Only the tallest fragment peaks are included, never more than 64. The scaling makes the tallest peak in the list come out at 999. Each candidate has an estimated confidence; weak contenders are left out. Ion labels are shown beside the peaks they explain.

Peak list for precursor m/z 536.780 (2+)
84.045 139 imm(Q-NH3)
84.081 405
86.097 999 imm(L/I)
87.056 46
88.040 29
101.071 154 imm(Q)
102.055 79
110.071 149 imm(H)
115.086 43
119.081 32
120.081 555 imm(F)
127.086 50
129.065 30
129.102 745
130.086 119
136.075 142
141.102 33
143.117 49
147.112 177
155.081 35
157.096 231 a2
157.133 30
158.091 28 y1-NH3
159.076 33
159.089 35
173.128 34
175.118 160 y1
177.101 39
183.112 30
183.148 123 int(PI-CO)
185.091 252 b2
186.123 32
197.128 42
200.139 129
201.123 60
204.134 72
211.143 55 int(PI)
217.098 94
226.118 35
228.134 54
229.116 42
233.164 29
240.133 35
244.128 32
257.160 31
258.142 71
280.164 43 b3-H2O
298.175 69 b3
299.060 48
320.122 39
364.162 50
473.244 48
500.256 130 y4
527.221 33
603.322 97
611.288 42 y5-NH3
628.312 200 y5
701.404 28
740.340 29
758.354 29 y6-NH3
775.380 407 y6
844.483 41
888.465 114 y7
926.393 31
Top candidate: SPIFQAH[Oxidation]TR, leaning, 70%
Precursor neutral mass: 1071.545 Da

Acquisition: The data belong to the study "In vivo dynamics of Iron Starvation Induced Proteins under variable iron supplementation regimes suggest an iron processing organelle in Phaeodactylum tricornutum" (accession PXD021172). Organism of origin: Phaeodactylum tricornutum. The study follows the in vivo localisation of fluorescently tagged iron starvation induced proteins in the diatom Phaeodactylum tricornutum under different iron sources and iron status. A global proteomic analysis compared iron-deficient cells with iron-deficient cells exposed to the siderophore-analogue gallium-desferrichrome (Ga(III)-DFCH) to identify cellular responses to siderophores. Conditions of this sample: material: cells. Proteins were subjected to digestion with trypsin. For these measurements the instrument was Q Exactive Plus.